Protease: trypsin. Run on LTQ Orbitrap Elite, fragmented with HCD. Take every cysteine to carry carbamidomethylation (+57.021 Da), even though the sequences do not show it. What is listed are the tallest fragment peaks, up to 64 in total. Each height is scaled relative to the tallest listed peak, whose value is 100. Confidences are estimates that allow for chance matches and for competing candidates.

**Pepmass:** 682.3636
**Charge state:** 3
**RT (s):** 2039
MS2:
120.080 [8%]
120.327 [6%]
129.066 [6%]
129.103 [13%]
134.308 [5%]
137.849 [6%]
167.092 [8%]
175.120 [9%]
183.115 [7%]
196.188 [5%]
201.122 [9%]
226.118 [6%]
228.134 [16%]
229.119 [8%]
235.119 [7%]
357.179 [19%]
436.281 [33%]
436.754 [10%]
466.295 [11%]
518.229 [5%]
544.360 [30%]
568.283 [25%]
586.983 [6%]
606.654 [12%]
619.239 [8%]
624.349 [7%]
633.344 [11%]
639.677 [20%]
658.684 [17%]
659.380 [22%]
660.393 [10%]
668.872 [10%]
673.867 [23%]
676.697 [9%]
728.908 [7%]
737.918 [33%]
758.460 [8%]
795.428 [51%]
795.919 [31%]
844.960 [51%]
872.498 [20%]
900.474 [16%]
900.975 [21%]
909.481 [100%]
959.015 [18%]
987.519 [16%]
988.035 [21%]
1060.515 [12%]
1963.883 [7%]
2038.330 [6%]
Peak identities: 120.080 -> Imm-F, 129.066 -> b2, 175.120 -> y1, 201.122 -> int. VE-CO, 228.134 -> b3, 229.119 -> int. VE, 357.179 -> b4, 436.754 -> y7++, 544.360 -> y4, 606.654 -> y15+++, 639.677 -> y16+++, 658.684 -> y17+++, 659.380 -> y5, 676.697 -> p-NH3+++, 728.908 -> y12-H2O++, 737.918 -> y12++, 758.460 -> y6, 795.428 -> y13++, 844.960 -> y14++, 872.498 -> y7, 900.474 -> y15-H2O++, 900.975 -> y15-NH3++, 909.481 -> y15++, 959.015 -> y16++, 987.519 -> y17++, 1060.515 -> b10
Peptide: AGVEVDERGFINVDKQLR [99%]
Modifications: none
Calculated monoisotopic mass: 2044.0702 Da